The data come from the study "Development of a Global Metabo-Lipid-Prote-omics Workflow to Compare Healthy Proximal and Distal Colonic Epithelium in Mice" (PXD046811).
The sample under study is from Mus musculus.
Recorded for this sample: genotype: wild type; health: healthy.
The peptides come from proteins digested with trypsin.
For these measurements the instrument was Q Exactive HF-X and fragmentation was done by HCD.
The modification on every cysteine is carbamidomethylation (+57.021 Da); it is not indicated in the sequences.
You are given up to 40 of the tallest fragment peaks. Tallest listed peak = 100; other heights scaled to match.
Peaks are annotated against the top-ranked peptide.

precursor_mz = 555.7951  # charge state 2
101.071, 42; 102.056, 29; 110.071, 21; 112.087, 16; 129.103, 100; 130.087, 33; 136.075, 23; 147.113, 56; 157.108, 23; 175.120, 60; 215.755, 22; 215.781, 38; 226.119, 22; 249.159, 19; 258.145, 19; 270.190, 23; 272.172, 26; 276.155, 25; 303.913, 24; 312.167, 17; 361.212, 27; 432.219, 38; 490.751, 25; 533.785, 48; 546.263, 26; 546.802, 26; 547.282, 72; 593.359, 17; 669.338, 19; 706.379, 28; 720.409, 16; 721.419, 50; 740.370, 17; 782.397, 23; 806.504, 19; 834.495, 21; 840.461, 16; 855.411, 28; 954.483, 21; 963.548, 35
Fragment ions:
ion	m/z
y1	175.120
y8	855.411
y9	954.483
b7	782.397
y1-H2O	157.108
y3-NH3	312.167
prec-NH3++	547.282
immonium R-NH3	112.087
Likeliest peptide: RVPTPCAPGR (90%)
Modifications: only the fixed ones | Calculated mass: 1109.5764 Da | Mass error: -0.7 ppm | Intensity explained: 21% | Bond coverage: 4 of 9 | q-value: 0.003 | From protein: Latent-transforming growth factor beta-binding protein 4 (Ltbp4, Q8K4G1) | Protein positions: 636-645 | Order taken from the database: P3-A7, P8-G9